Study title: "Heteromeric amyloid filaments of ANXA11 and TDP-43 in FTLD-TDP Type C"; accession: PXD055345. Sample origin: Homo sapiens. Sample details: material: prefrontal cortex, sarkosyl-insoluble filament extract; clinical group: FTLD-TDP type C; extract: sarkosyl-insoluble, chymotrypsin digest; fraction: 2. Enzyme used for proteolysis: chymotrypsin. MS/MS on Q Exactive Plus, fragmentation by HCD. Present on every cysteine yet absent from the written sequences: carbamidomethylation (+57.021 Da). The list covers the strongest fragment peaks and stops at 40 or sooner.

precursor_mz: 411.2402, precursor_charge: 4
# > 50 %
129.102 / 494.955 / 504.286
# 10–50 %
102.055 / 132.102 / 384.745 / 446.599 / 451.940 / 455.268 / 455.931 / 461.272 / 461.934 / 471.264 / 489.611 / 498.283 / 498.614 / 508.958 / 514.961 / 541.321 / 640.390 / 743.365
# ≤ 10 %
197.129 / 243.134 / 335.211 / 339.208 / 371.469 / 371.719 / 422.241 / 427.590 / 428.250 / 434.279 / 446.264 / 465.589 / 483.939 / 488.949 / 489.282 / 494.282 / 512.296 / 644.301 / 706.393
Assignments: 132.10 -> y(1); 514.96 -> y(13)^3; 512.30 -> b(5); 640.39 -> b(6); 384.75 -> b(7)^2; 434.28 -> b(8)^2; 427.59 -> b(11)^3; 461.27 -> b(12)^3; 504.29 -> b(13)^3; 243.13 -> y(2)-H2O; 494.28 -> b(5)-H2O; 129.10 -> a(2); 102.06 -> imm(E)
Leading candidate: VGRAQKKVERQTEL (confidence 99%)
Molecular formula: C69H124N24O22
Monoisotopic mass: 1640.9322 Da
Matched intensity: 47%
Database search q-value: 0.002
Stretches of unproven order: G2-Q5, E9-Q11